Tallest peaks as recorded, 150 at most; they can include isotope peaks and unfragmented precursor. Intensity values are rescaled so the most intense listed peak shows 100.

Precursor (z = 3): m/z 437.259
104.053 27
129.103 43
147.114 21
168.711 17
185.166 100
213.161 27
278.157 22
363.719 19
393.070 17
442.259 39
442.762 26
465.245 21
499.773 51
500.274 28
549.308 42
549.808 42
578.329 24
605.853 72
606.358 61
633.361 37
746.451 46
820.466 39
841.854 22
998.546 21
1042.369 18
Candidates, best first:
#1 VLVDHLLELMK, probability 0.99
Molecular formula: C60H104N14O16S
Monoisotopic mass: 1308.7475 Da
Explained intensity: 82%
Bond coverage: 8 of 10
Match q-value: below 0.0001
Fragment assignments:
104.053,Imm-M
129.103,y1-H2O+
147.114,y1+
185.166,a2+
213.161,b2+
278.157,y2+
442.259,y7++
442.762,y7++ isotope
465.245,internal LVDH
499.773,y8++
500.274,y8++ isotope
549.308,y9++
549.808,y9++ isotope
605.853,y10++
606.358,y10++ isotope
633.361,y5+
746.451,y6+
998.546,y8+

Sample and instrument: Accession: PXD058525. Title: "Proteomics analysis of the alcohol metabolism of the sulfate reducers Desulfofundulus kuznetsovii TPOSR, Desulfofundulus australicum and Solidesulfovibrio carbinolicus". Sample details: material: cells; genotype: wild type; treatment: electron donor: methanol; dose: 20 mM; medium: sulfate basal medium with cobalt and vitamin B12; time: mid-exponential phase. Protein digestion was performed with trypsin. The fragmentation method was HCD, and the measurements were made on Orbitrap Exploris 480.